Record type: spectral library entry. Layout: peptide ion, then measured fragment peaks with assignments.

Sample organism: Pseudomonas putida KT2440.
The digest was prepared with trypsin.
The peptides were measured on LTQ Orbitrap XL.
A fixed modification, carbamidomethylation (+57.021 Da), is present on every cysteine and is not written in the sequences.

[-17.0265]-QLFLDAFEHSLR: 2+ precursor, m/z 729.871
120.081 Th, 100 <imm F>
127.086 Th, 5
159.091 Th, 6
171.148 Th, 3
175.090 Th, 3
175.119 Th, 18 <y(1)>
233.164 Th, 5
372.192 Th, 27 <b(3)>
375.233 Th, 15 <y(3)>
376.187 Th, 15 <int(FLD)>
430.223 Th, 12 <y(7)^2>
485.271 Th, 3 <b(4)>
487.740 Th, 5 <y(8)^2>
512.294 Th, 19 <y(4)>
544.280 Th, 11 <y(9)^2>
600.302 Th, 12 <b(5)>
617.799 Th, 6
630.346 Th, 5
641.337 Th, 20 <y(5)>
687.361 Th, 12
788.405 Th, 26 <y(6)>
859.441 Th, 32 <y(7)>
974.465 Th, 58 <y(8)>
1087.554 Th, 6 <y(9)>
Chance of being right: 0.99

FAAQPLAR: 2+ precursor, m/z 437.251
70.066 Th, 4 <imm P>
72.081 Th, 13
84.081 Th, 4
86.097 Th, 16 <imm L/I>
89.071 Th, 8
101.071 Th, 9 <imm Q>
120.081 Th, 100 <imm F>
129.102 Th, 66
147.113 Th, 2
159.113 Th, 65
175.118 Th, 13 <y(1)>
187.108 Th, 4
191.118 Th, 54 <a(2)>
200.103 Th, 14 <int(AQ)>
219.113 Th, 59 <b(2)>
228.650 Th, 5 <y(4)^2>
260.198 Th, 4
290.150 Th, 5 <b(3)>
307.178 Th, 8
456.293 Th, 99 <y(4)>
584.350 Th, 9 <y(5)>
655.390 Th, 58 <y(6)>
726.422 Th, 15 <y(7)>
Chance of being right: 0.99